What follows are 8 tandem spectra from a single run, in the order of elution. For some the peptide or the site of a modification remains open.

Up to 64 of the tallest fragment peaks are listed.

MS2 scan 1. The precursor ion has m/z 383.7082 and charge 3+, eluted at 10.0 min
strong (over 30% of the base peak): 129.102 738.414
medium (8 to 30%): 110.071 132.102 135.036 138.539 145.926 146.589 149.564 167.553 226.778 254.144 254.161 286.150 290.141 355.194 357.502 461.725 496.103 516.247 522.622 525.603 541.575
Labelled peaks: no ion series assigned
Potential peptides: unassigned

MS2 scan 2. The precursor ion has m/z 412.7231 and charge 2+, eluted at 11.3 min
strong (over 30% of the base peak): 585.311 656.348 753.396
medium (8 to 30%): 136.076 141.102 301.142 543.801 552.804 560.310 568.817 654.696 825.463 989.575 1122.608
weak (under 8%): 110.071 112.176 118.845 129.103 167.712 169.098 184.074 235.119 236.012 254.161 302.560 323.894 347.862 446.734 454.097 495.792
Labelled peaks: no ion series assigned
Potential peptides: none found

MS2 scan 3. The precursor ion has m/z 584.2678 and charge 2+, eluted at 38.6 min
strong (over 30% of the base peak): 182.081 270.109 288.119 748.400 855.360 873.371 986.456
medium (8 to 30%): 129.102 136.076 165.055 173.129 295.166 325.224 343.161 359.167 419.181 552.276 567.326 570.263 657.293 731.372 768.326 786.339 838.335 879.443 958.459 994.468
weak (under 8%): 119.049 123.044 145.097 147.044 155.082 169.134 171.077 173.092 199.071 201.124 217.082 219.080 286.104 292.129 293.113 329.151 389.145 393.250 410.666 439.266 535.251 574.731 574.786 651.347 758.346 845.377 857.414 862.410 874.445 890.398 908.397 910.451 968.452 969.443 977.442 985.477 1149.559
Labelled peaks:
y1: 182.081
y2: 295.166
b3: 359.167
b5: 570.263
b6: 657.293
b6^2+: 329.151
b7: 786.339
b8: 873.371
b9: 986.456
b7-H2O: 768.326
b8-H2O: 855.360
b9-H2O: 968.452
a7: 758.346
a8: 845.377
a9: 958.459
int(SL-CO): 173.129
int(SE-H2O): 199.071
int(SL): 201.124
int(SE): 217.082
Imm-Y: 136.076
Potential peptides:
1. RSDPNSESLY (high)
Matched intensity: 51%
Protein match: Selenocysteine insertion sequence-binding protein 2-like (SECISBP2L, Q93073)
Probable second peptide in the scan: ATDMPVKNQY/2 at m/z 583.78, with b2 173.092, b3 288.119, y4 552.276, y5 651.347, y6 748.400, b8 857.414, y7 879.443, b9 985.477, y8 994.468

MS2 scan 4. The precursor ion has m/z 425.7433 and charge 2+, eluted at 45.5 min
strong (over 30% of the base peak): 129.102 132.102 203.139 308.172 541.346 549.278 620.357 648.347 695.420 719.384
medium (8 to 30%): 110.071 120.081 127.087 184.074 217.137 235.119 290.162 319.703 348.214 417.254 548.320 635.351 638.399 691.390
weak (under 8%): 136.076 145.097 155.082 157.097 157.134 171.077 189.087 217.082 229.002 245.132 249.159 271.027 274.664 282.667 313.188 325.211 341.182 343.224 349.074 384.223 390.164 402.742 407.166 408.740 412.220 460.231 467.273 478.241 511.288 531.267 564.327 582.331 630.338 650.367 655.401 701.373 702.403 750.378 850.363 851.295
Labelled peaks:
y1: 132.102
y2: 203.139
b3: 308.172
b6: 549.278
b7: 648.347
b8: 719.384
b3-H2O: 290.162
b6-H2O: 531.267
b7-H2O: 630.338
b8-H2O: 701.373
a8: 691.390
int(PSGV): 341.182
int(PSGVA): 412.220
Imm-H: 110.071
Potential peptides:
1. AVHPSGVAL (moderate)

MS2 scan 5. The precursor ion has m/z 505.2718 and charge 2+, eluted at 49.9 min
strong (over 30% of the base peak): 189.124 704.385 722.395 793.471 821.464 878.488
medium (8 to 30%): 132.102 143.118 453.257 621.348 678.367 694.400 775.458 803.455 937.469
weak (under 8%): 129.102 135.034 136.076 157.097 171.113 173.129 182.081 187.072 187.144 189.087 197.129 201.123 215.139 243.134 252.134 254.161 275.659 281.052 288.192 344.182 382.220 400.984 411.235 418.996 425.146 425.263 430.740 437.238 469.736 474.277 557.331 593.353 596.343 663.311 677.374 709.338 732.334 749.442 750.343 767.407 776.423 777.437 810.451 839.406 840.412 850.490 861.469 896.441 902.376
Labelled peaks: no ion series assigned
Potential peptides: unidentified

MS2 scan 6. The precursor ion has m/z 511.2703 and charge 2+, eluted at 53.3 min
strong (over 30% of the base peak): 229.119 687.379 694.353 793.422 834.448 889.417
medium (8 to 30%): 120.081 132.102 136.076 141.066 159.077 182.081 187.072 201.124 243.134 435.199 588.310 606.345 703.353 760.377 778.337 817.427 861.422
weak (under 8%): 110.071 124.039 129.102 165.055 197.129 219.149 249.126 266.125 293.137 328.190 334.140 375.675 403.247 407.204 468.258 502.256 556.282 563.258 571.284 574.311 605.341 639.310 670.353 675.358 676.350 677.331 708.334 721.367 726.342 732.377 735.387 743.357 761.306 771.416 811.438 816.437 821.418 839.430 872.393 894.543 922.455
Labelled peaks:
y1: 132.102
y4: 468.258
y6: 694.353
y7: 793.422
y8: 922.455
b2: 229.119
b3: 328.190
y2-NH3: 243.134
y6-NH3: 677.331
a2: 201.124
int(PEAH): 435.199
int(PEAHQ): 563.258
Imm-H: 110.071
Potential peptides:
1. VEVPEAHQL (high)
Matched intensity: 31%
Protein match: Lysine-specific demethylase 5D (KDM5D, Q9BY66)

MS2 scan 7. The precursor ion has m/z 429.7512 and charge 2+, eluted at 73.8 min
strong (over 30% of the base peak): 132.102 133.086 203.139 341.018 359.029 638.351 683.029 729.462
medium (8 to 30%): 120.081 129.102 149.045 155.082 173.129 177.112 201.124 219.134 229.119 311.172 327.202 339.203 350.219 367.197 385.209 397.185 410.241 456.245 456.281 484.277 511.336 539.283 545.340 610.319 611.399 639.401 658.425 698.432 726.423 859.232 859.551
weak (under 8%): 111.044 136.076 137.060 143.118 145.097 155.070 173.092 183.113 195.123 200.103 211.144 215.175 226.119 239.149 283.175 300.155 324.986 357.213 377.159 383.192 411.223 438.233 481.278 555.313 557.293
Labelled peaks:
y1: 132.102
y2: 203.139
b2: 229.119
b4: 385.209
b5: 484.277
b6: 555.313
y4-H2O: 357.213
y5-H2O: 456.281
b4-H2O: 367.197
b7-H2O: 638.351
a2: 201.124
int(VGVA): 327.202
Potential peptides:
1. VEVGVATAL (very high)
Matched intensity: 25%
Protein match: Phospholipase A and acyltransferase 4 (PLAAT4, Q9UL19)

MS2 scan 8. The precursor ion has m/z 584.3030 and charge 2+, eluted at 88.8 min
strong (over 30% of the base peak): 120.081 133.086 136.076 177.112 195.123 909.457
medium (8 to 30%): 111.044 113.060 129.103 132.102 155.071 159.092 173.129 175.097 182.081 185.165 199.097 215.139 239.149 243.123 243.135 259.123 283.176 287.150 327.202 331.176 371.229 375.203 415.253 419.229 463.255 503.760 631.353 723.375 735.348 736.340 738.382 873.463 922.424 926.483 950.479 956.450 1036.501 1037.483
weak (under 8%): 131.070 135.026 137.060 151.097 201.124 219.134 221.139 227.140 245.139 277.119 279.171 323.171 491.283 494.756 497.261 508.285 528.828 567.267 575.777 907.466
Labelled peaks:
y1: 132.102
b2: 243.135
b3: 371.229
b5: 631.353
b7: 907.466
b8: 1036.501
y8-NH3: 1037.483
a2: 215.139
parent-NH3^2+: 575.777
Imm-F: 120.081
Potential peptides:
1. LEKLM(ox)FEEL (moderate)

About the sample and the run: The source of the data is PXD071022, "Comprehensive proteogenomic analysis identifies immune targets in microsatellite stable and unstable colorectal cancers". The biological material was derived from Homo sapiens. Frozen tumour tissue was homogenised and lysed in CHAPS. MHC I complexes were immunoprecipitated with W6/32, eluted with acid and peptides desalted on C18 stage tips. Runs used a nanoLC Aurora 25 cm C18 column with a 106 min gradient on an Orbitrap Ascend in DDA mode. Recorded for this sample: material: primary tumor tissue (colon); clinical group: colorectal adenocarcinoma; extract: HLA class I peptides (W6/32 immunoprecipitation). Protease: none. Acquisition instrument: Orbitrap Ascend.